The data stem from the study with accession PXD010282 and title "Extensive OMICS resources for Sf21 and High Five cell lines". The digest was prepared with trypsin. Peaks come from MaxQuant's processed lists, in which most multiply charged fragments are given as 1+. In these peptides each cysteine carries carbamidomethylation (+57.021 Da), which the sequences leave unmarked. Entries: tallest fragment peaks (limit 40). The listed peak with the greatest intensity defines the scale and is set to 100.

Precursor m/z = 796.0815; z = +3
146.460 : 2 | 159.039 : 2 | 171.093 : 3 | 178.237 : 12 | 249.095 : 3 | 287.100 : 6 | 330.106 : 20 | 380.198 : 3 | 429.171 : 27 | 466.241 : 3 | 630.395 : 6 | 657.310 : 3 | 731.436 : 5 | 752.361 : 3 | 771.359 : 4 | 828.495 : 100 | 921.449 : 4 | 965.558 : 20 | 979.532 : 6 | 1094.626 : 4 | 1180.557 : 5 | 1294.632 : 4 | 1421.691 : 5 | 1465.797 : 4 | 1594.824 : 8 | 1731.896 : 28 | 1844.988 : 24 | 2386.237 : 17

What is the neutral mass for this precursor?
That works out to 2385.223 Da: (m/z − 1.00728) × 3.

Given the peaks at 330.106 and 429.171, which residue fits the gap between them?
The gap amounts to 99.065; the matching residue is valine (V) at residue mass 99.068.

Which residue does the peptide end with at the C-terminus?
Arginine [R].

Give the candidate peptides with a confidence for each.
(+43.01)-DGNVLLHEMQIQHPTASLIAR
Probability correct: 85%
Other contenders: anything else - 15%

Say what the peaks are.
{"159.039": "b1", "330.106": "b3", "429.171": "b4", "630.395": "y6", "731.436": "y7", "771.359": "b13-NH3++", "828.495": "y8", "921.449": "b8", "965.558": "y9", "979.532": "y17++", "1180.557": "b10", "1421.691": "b12", "1465.797": "y13", "1594.824": "y14", "1731.896": "y15", "1844.988": "y16", "2386.237": "precursor"}

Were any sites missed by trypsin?
None present.

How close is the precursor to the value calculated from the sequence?
Computed m/z 796.0814, giving +0.1 ppm error.

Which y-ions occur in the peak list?
y6, y7, y8, y9, y13, y14, y15, y16 and y17.

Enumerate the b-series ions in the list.
b1, b3, b4, b8, b10 and b12.